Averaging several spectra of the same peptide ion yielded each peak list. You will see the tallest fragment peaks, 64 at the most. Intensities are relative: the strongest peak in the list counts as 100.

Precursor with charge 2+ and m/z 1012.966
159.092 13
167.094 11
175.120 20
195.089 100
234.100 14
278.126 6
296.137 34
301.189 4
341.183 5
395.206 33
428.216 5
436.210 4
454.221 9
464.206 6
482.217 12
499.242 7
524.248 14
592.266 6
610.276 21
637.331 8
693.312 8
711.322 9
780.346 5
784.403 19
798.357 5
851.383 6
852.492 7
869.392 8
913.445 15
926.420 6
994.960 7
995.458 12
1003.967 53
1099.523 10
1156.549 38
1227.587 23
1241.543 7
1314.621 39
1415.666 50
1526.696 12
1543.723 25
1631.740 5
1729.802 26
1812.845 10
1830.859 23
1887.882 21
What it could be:
1. HGTWQTSAGWEFIEGYR: 99%
Mods: none | Chemical formula: C93H125N25O27 | Calculated monoisotopic mass: 2023.9177 Da | Bond coverage: 15 of 16 | Protein: Vitamin B12 transporter BtuB (btuB, P06129) | Position in protein: 388-404 | Organism: Escherichia coli | Order not fixed by the main ion series: G15-Y16
Ions assigned: b2 = 195.089, p-H2O++ = 1003.967, y12 = 1415.666, y11 = 1314.621, y9 = 1156.549, b3 = 296.137, y3 = 395.206, y14 = 1729.802, y13 = 1543.723, y10 = 1227.587, y15 = 1830.859, y16 = 1887.882, b5 = 610.276, y1 = 175.120, y6 = 784.403, y7 = 913.445, y4 = 524.248, immonium W = 159.092, b4 = 482.217, y13-NH3 = 1526.696, a2 = 167.094, y15-H2O = 1812.845, y8 = 1099.523, a4 = 454.221, b6 = 711.322, b6-H2O = 693.312, b8 = 869.392, y5 = 637.331, b11 = 1241.543, b3-H2O = 278.126, b8-H2O = 851.383, b5-H2O = 592.266, b9 = 926.420, b4-H2O = 464.206, b7 = 798.357, b7-H2O = 780.346

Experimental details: The origin of the sample is Escherichia coli. Fragmentation used: HCD.